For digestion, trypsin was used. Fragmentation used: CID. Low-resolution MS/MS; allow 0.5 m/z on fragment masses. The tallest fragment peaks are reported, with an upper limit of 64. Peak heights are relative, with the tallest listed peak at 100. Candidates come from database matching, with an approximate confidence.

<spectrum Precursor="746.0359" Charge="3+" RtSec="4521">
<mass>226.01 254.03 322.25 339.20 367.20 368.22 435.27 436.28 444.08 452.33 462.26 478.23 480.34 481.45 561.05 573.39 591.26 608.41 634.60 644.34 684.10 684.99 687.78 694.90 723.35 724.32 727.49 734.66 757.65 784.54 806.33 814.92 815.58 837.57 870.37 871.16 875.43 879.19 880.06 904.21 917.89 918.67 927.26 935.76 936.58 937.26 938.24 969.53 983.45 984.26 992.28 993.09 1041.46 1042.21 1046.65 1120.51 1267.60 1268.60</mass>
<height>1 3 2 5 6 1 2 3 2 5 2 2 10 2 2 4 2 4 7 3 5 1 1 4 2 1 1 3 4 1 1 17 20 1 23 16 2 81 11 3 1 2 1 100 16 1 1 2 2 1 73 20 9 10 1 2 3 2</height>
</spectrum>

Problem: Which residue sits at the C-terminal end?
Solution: Arginine, symbol R.

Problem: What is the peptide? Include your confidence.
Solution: GPVLLQDFVFTDEMAHFNR
Match probability: 99%
Other candidates: none

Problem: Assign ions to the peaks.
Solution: y_15(2+) = 935.76 | y_14(2+) = 879.19 | y_16(2+) = 992.28 | y_13(2+) = 814.92 | b_5 = 480.34 | y_17(2+) = 1041.46 | y_10(2+) = 634.60 | b_4 = 367.20 | a_5 = 452.33 | y_11(2+) = 684.10 | a_4 = 339.20 | y_12(2+) = 757.65 | y_4 = 573.39 | y_17(3+) = 694.90 | b_6 = 608.41 | y_3 = 436.28 | y_5 = 644.34 | b_3 = 254.03 | y_10 = 1267.60 | b_7 = 723.35 | b_5 isotope = 481.45 | y_9 = 1120.51 | y_10 isotope = 1268.60 | b_9 = 969.53 | b_4 isotope = 368.22 | b_7 isotope = 724.32

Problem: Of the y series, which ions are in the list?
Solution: y3, y4, y5, y9, y10, y11, y12, y13, y14, y15, y16 and y17.

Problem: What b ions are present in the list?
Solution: b3, b4, b5, b6, b7 and b9.

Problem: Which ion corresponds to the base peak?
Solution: m/z 935.76 is due to y_15(2+), that is, the last 15 residues (LQDFVFTDEMAHFNR), charge 2+.